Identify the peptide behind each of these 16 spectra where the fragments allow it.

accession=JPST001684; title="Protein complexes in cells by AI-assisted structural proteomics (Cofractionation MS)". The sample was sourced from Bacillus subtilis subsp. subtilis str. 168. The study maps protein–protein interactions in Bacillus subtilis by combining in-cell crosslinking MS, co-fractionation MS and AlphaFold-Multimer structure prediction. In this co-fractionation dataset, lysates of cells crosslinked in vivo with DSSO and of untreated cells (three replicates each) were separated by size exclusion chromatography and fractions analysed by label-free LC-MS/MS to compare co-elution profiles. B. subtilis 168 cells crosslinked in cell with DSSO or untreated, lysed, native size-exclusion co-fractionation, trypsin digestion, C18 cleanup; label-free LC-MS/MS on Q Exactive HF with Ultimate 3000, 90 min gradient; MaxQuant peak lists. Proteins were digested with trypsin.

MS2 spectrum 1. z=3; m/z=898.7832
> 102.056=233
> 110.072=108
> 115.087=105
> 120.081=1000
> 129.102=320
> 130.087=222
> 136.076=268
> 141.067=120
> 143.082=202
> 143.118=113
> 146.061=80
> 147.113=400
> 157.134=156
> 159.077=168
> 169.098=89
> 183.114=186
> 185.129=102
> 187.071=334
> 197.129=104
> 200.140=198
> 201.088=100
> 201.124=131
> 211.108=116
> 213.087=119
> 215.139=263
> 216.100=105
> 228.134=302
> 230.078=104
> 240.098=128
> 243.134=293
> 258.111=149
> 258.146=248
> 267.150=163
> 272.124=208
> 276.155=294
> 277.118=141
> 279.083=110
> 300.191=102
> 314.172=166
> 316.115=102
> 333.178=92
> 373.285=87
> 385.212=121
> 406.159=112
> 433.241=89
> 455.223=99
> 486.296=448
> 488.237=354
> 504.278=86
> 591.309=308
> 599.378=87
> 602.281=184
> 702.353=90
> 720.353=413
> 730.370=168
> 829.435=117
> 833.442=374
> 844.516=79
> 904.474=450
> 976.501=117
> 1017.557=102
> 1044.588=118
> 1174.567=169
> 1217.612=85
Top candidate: no reliable match
Measured neutral mass: 2693.328 Da

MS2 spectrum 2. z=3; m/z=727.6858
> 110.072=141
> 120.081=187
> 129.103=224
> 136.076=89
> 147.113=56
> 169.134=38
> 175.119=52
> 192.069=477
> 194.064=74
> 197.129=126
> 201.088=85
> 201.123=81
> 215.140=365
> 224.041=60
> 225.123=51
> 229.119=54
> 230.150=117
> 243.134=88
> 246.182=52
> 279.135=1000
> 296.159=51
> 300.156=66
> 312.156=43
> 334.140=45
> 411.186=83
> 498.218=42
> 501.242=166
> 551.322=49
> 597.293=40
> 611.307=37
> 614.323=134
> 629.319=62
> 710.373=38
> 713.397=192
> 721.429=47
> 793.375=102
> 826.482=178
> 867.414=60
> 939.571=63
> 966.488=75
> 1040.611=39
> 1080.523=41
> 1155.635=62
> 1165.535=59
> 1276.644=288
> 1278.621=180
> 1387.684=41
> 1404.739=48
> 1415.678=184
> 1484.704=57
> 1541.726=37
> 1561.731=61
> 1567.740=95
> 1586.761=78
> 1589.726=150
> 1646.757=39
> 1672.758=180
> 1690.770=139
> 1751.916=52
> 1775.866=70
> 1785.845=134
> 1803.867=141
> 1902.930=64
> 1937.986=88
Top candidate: SDIGRENVMYIHC[+71.0371]TLVPY, 50%; other, 50%
Measured neutral mass: 2180.036 Da
Annotation:
mz,ion
110.072,immonium H
136.076,immonium Y
279.135,y2
1165.535,b10
1278.621,b11
1387.684,a12
1415.678,b12
1561.731,a13
1589.726,b13
1672.758,b14-H2O
1690.770,b14
1775.866,a15
1785.845,b15-H2O
1803.867,b15
1902.930,b16

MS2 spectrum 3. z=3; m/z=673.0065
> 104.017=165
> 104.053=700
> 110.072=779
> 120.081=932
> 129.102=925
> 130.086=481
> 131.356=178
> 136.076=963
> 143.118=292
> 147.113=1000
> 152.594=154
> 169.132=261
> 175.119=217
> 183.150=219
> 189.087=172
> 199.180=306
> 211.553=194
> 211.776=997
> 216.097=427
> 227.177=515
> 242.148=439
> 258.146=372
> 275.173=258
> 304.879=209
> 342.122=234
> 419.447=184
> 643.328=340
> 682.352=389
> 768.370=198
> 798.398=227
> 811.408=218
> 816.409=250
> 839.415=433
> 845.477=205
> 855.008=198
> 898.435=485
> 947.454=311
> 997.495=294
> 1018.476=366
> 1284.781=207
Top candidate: KTDAIEASMAVSEMYLQK with an M+2 precursor, 90%
Cleavages seen: 8 of 17; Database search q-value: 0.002; Protein match: Heptaprenyl diphosphate synthase component 2 (hepT, P31114); Measured neutral mass: 2015.998 Da (M+2 peak)
Annotation:
mz,ion
104.053,immonium M
129.102,y1-H2O
130.086,y1-NH3
136.076,immonium Y
147.113,y1
242.148,int LQ
258.146,y2-NH3
275.173,y2
682.352,y5
798.398,b8-H2O
811.408,y6
816.409,b8
898.435,y7
947.454,b9
997.495,y8
1018.476,b10

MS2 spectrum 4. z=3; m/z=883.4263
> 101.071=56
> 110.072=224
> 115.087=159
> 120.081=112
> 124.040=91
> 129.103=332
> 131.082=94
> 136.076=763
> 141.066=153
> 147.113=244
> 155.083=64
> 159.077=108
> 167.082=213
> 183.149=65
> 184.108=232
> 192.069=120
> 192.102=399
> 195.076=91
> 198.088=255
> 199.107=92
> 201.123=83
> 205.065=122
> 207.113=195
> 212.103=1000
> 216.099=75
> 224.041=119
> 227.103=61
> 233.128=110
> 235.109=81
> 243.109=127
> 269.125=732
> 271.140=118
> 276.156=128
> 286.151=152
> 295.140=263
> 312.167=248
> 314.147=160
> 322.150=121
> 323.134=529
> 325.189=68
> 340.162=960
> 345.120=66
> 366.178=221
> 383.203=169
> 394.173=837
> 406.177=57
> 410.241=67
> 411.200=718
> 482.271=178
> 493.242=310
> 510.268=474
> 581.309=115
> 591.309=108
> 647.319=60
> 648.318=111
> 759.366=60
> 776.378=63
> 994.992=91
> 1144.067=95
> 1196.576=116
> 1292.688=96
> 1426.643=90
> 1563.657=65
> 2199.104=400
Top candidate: GTGM[Oxidation]SPLAQILHDN[Deamidated]GYTVQGSDIEK, 80%; other, 20%
Measured neutral mass: 2647.257 Da
Annotation:
mz,ion
101.071,immonium Q
110.072,immonium H
129.103,y1-H2O
131.082,a2
136.076,immonium Y
141.066,b2-H2O
147.113,y1
159.077,b2
198.088,b3-H2O
216.099,b3
276.156,y2
345.120,b4-H2O
366.178,int LHD
410.241,int PLAQ
591.309,y5
648.318,y6
759.366,y7-NH3
776.378,y7
994.992,y18(2+)
1196.576,y11
1426.643,y13
2199.104,y20

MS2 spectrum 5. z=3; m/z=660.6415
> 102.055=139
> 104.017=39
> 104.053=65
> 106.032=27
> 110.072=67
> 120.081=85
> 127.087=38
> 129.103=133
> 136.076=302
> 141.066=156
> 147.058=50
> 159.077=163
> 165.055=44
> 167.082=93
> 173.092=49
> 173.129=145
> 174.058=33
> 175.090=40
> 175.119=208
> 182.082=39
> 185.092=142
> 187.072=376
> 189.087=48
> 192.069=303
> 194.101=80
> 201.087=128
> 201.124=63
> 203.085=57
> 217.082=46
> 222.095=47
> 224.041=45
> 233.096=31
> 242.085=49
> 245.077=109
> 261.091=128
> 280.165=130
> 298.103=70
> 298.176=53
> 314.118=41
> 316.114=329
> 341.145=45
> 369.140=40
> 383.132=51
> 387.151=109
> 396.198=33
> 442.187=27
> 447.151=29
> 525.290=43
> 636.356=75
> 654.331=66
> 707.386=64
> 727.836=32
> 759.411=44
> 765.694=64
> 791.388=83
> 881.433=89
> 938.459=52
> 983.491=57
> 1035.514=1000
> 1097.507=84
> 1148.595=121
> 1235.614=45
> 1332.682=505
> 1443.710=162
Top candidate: ADEAMEPSLPFHENVHR with an M+1 precursor, 99%
Cleavages seen: 11 of 16; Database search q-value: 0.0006; Protein match: Uncharacterized HTH-type transcriptional regulator YhgD (yhgD, P32398); Measured neutral mass: 1978.903 Da (M+1 peak)
Annotation:
mz,ion
102.055,immonium E
104.053,immonium M
110.072,immonium H
120.081,immonium F
159.077,a2
167.082,int PS-H2O
173.092,int EA-CO
173.129,int SL-CO
175.090,int AM-CO
175.119,y1
185.092,int PS
187.072,b2
201.087,int EA
201.124,int SL
203.085,int AM
217.082,int DE-CO
233.096,int ME-CO
245.077,int DE
261.091,int ME
280.165,int PSL-H2O
298.103,b3-H2O
298.176,int PSL
316.114,b3
369.140,b4-H2O
387.151,b4
396.198,y6(2+)
447.151,int DEAM
525.290,y4
654.331,y5
791.388,y6
938.459,y7
1035.514,y8
1148.595,y9
1332.682,y11
1443.710,y12-H2O

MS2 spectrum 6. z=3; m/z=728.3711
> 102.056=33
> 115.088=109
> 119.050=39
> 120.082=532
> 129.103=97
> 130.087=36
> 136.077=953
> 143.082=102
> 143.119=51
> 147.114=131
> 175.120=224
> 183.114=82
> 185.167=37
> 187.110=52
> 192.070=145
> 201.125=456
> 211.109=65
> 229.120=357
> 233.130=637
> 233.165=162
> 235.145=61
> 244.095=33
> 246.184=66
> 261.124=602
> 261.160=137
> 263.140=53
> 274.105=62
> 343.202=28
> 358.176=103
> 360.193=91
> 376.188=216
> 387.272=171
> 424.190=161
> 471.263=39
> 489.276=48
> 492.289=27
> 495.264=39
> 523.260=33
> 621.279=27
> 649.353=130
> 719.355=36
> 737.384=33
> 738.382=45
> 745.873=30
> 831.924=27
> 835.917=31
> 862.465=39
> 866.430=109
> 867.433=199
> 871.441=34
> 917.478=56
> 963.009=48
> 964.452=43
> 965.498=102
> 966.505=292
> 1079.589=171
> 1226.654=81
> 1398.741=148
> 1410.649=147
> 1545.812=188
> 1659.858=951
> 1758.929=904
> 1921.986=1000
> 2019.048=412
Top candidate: YPYVNFTPEREIGNDVLR with an M+1 precursor, 99%
Cleavages seen: 9 of 17; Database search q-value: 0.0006; Protein match: Uncharacterized ABC transporter ATP-binding protein YkpA (ykpA, O31716); Measured neutral mass: 2182.091 Da (M+1 peak)
Annotation:
mz,ion
102.056,immonium E
120.082,immonium F
136.077,immonium Y
175.120,y1
233.130,a2
235.145,int YV-CO
261.124,b2
263.140,int YV
360.193,int PYV
387.272,y3
424.190,b3
495.264,a4
523.260,b4
649.353,y11(2+)
964.452,b8-H2O
1398.741,y12
1545.812,y13
1659.858,y14
1758.929,y15
1921.986,y16
2019.048,y17

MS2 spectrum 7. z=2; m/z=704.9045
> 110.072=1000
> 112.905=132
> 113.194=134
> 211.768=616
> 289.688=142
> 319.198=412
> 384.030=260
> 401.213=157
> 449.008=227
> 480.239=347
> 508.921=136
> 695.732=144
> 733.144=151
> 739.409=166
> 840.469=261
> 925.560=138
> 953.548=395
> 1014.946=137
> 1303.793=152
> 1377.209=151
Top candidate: AANRVNITIHTAK, 85%; other, 15%
Precursor error: -0.1 ppm; Cleavages seen: 4 of 12; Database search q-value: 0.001; Protein match: Small ribosomal subunit protein uS3 (rpsC, P21465); Measured neutral mass: 1407.794 Da
Annotation:
mz,ion
110.072,immonium H
319.198,y3
739.409,b7
840.469,b8
925.560,a9
953.548,b9

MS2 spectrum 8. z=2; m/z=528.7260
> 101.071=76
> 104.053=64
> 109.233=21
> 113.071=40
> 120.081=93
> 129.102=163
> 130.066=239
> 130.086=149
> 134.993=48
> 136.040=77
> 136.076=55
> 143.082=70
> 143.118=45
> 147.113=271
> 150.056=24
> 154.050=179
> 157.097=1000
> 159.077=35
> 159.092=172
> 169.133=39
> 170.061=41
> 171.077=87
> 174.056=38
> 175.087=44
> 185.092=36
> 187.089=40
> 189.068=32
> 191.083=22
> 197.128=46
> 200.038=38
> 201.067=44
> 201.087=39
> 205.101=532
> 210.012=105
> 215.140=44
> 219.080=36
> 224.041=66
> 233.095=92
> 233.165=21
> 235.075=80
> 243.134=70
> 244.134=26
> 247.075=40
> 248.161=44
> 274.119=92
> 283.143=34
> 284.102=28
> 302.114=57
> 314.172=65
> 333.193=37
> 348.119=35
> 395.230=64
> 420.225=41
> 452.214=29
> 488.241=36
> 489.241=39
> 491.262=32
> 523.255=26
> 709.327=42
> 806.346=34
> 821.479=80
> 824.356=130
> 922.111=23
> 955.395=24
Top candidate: TMDW[Dioxidation]ASWK, 85%; other, 15%
Precursor error: -0.7 ppm; Cleavages seen: 7 of 7; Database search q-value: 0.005; Protein match: Coproheme decarboxylase (chdC, P39645); Measured neutral mass: 1055.437 Da
Annotation:
mz,ion
104.053,immonium M
129.102,y1-H2O
130.086,y1-NH3
147.113,y1
159.092,immonium W
205.101,a2
233.095,b2
333.193,y2
348.119,b3
420.225,y3
491.262,y4
709.327,y5
806.346,y6-H2O
824.356,y6
955.395,y7

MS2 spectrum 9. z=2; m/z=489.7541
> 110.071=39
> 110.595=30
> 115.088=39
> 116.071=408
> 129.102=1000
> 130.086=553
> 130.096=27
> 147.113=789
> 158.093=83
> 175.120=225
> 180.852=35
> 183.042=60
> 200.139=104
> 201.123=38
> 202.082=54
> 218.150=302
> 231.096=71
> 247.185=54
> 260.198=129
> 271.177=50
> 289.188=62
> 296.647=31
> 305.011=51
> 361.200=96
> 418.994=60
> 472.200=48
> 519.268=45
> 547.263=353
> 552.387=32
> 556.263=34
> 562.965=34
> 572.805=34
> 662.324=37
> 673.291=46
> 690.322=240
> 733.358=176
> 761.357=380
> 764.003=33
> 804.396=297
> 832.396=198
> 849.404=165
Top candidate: RFNEE[Methyl]AAK, 85%; other, 15%
Precursor error: +0.6 ppm; Cleavages seen: 4 of 7; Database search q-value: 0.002; Protein match: Thiol peroxidase (tpx, P80864); Measured neutral mass: 977.494 Da
Annotation:
mz,ion
129.102,y1-H2O
130.086,y1-NH3
147.113,y1
200.139,y2-H2O
201.123,y2-NH3
218.150,y2
271.177,y3-H2O
289.188,y3
519.268,a4
547.263,b4
662.324,a5
673.291,b5-NH3
690.322,b5
761.357,b6
804.396,y7-H2O
832.396,b7

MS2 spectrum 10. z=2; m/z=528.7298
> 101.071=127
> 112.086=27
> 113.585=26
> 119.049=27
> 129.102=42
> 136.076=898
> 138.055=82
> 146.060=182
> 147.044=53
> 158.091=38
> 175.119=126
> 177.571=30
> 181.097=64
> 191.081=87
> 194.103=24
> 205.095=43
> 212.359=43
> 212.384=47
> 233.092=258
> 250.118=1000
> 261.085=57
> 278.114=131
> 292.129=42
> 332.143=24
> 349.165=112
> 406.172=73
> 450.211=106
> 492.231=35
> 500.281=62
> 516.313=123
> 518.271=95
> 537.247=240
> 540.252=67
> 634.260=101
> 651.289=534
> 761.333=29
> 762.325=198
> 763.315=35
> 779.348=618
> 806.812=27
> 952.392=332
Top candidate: NYQNSTC[+71.0371]R, 90%
Measured neutral mass: 1055.445 Da
Annotation:
mz,ion
101.071,immonium Q
112.086,immonium R-NH3
136.076,immonium Y
158.091,y1-NH3
175.119,y1
250.118,a2
261.085,b2-NH3
278.114,b2
292.129,int YQ
332.143,y2-NH3
349.165,y2
406.172,b3
450.211,y3
537.247,y4
634.260,y5-NH3
651.289,y5
761.333,y6-H2O
762.325,y6-NH3
779.348,y6

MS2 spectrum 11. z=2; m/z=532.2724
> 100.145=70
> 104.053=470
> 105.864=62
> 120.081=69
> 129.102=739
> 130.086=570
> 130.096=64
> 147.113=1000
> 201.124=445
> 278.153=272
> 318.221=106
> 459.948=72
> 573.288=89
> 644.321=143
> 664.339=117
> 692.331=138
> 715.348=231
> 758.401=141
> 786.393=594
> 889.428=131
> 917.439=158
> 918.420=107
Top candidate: RC[+71.0371]ELAAAMK, 90%
Protein match: Lysozyme C (LYZ, P00698); Measured neutral mass: 1062.530 Da
Annotation:
mz,ion
104.053,immonium M
129.102,y1-H2O
130.086,y1-NH3
147.113,y1
278.153,y2
573.288,b4
644.321,b5
715.348,b6
758.401,a7
786.393,b7
889.428,y8-H2O
917.439,b8

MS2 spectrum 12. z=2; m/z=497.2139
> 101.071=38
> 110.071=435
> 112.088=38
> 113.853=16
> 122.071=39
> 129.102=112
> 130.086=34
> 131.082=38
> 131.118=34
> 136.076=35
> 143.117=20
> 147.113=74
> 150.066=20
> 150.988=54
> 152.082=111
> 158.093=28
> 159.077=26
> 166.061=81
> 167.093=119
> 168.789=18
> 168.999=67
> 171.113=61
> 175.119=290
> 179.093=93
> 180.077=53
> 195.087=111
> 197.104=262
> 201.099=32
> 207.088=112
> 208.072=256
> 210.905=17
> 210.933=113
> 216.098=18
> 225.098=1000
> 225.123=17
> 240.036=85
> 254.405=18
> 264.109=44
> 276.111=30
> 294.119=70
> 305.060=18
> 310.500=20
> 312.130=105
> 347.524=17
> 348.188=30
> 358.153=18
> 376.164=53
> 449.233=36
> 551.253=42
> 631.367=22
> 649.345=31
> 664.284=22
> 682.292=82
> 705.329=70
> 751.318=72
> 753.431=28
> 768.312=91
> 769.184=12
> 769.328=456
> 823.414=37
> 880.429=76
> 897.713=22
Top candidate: SHSMTGW[Dioxidation]R, 90%
Precursor error: -0.2 ppm; Cleavages seen: 4 of 7; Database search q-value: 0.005; Measured neutral mass: 992.413 Da
Annotation:
mz,ion
110.071,immonium H
112.088,immonium R-NH3
131.082,int TG-CO
158.093,y1-NH3
159.077,int TG
175.119,y1
197.104,a2
207.088,b2-H2O
225.098,b2
294.119,b3-H2O
312.130,b3
376.164,y2-NH3
551.253,y4
664.284,y5-H2O
682.292,y5
751.318,y6-H2O
769.328,y6

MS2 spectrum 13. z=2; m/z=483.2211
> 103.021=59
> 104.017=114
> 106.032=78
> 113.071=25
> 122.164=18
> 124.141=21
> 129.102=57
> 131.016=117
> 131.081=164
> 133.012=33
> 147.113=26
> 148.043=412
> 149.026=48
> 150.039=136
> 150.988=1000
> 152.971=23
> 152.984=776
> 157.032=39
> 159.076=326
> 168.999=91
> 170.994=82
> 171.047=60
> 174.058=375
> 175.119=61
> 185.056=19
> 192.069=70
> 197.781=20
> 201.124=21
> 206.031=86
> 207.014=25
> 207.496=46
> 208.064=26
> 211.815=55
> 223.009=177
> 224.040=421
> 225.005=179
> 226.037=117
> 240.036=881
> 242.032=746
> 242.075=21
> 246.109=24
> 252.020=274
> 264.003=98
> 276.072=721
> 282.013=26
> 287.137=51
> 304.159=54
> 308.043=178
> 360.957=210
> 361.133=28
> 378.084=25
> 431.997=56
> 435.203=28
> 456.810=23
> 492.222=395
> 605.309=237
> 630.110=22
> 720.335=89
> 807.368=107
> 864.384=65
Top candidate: not identified
Measured neutral mass: 964.428 Da

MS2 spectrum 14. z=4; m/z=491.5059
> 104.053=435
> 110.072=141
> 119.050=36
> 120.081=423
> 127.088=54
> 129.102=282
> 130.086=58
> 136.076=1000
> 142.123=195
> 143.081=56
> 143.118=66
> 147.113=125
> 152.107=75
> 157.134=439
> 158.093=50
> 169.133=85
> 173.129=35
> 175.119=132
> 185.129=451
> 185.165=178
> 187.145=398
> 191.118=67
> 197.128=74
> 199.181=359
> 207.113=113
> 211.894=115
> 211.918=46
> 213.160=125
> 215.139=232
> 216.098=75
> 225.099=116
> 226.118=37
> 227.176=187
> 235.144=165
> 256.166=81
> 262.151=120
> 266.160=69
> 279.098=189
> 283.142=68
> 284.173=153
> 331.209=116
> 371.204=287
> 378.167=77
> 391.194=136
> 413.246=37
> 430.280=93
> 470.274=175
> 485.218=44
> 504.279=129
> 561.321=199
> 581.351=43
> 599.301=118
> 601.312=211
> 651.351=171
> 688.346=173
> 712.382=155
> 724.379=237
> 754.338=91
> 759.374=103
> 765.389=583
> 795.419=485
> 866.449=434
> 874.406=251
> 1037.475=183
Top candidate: MGKGPQIIVYDASMVSHK with an M+2 precursor, 99%
Cleavages seen: 11 of 17; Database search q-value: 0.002; Protein match: Putative aminopeptidase YsdC (ysdC, P94521); Measured neutral mass: 1961.994 Da (M+2 peak)
Annotation:
mz,ion
104.053,immonium M
110.072,immonium H
129.102,y1-H2O
130.086,y1-NH3
136.076,immonium Y
147.113,y1
266.160,y2-H2O
283.142,int GPQ
284.173,y2
371.204,y3
378.167,int VYD
470.274,y4
599.301,b6
601.312,y5
688.346,y6
712.382,b7
759.374,y7
874.406,y8
1037.475,y9

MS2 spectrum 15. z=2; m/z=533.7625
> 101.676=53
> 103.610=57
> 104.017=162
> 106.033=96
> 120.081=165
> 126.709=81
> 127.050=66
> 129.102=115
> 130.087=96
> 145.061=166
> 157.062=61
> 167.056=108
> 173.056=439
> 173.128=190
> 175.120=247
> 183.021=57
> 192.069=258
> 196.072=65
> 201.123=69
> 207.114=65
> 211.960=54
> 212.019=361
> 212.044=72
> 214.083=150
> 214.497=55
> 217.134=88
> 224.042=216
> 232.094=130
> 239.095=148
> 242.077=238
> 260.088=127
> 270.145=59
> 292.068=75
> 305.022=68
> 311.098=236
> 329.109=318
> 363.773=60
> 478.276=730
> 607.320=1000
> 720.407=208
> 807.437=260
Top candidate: DGSSIEGFVR, 99%
Precursor error: +1.3 ppm; Cleavages seen: 6 of 9; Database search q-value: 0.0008; Protein match: Glutamine synthetase (glnA, P12425); Measured neutral mass: 1065.510 Da
Annotation:
mz,ion
120.081,immonium F
145.061,a2
173.056,b2
173.128,int SI-CO
175.120,y1
201.123,int SI
232.094,a3
242.077,b3-H2O
260.088,b3
329.109,b4-H2O
478.276,y4
607.320,y5
720.407,y6
807.437,y7

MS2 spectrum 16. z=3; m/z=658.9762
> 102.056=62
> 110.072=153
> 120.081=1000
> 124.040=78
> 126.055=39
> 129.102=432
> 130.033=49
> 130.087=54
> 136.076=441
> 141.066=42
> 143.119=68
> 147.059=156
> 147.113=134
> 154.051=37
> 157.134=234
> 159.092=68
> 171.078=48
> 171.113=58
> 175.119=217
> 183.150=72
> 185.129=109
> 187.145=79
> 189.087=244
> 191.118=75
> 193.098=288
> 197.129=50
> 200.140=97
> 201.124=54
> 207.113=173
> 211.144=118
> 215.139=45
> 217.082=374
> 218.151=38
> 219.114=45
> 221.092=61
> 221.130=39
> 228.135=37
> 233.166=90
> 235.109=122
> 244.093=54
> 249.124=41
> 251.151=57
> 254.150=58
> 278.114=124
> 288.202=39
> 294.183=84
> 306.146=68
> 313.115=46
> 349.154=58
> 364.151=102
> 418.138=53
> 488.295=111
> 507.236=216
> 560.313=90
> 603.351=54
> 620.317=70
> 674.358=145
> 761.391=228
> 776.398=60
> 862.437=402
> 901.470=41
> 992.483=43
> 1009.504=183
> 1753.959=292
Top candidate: SEFAN[+0.9840]GAC[+71.0371]LFTSNSNAIR with an M+1 precursor, 60%; SEFANGAC[+71.0371]LFTSNSNAIR with an M+2 precursor, 30%
Protein match: Malonate-semialdehyde dehydrogenase (iolA, P42412); Measured neutral mass: 1973.907 Da (M+1 peak)
Annotation, taking the likeliest candidate:
mz,ion
102.056,immonium E
120.081,immonium F
175.119,y1
189.087,a2
217.082,b2
244.093,int AN[+0.9840]G
288.202,y2
364.151,b3
418.138,int N[+0.9840]GAC[+71.0371]
560.313,y5
674.358,y6
761.391,y7
862.437,y8
992.483,y9-NH3
1009.504,y9